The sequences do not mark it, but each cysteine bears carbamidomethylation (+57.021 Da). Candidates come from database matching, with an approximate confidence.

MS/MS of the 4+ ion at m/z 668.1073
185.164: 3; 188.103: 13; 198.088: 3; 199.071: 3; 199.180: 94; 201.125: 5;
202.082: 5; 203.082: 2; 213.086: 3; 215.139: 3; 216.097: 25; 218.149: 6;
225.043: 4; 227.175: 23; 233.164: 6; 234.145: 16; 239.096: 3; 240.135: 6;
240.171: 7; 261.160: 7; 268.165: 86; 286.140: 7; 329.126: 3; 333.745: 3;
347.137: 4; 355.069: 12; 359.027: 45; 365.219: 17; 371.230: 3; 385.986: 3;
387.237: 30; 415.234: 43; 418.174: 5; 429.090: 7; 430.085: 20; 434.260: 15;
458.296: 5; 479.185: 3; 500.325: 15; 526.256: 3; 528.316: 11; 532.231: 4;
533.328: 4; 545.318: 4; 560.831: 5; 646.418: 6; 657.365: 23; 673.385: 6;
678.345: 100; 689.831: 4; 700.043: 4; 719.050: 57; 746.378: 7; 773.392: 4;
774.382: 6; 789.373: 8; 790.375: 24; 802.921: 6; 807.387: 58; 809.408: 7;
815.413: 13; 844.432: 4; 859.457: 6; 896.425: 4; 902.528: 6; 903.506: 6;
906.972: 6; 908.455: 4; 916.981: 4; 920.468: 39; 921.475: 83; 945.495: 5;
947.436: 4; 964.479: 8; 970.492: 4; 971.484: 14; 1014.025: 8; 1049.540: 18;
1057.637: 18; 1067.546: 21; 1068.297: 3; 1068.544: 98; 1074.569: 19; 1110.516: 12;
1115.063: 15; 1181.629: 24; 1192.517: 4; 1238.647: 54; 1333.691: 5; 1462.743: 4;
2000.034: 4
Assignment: LINTMAVDHLVEKMGNQELVSLSK (confidence 0.90)
Molecular formula: C115H197N31O37S2 | Theoretical neutral mass: 2668.3928 Da | Error: +2.7 ppm | Share of listed intensity explained: 13% | Cleavages seen: 9 of 23 | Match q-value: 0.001 | From protein: Amine oxidase domain-containing protein (SMACR_02507, A0A8S8ZV60) | Position in protein: 263-286 | Observed mass: 2668.400 Da | Residues whose order the peaks leave open: N3-V11, K13-M14, G15-N16, Q17-E18, S21-L22, S23-K24
Identified fragments:
| m/z | ion |
|---|---|
| 234.145 | y2 +SK |
| 434.260 | y4 +SL |
| 533.328 | y5 +V |
| 646.418 | y6 +L |
| 903.506 | y8 +QE |
| 1074.569 | y10 +GN |
| 1333.691 | y12 +KM |
| 1462.743 | y13 +E |
| 227.175 | b2 +LI |
| 199.180 | a2 |

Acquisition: Organism of origin: Sordaria macrospora. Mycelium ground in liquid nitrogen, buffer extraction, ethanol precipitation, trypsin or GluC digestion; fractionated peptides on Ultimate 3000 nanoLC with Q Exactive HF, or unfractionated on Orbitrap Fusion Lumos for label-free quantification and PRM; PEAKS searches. Sample details: strain: R19027 (wild type); genotype: wild type; genome: PRJNA391581; material: mycelium; time: 7 days; medium: BMM liquid medium; method: trypsin digestion, pH 8. The digestion used trypsin.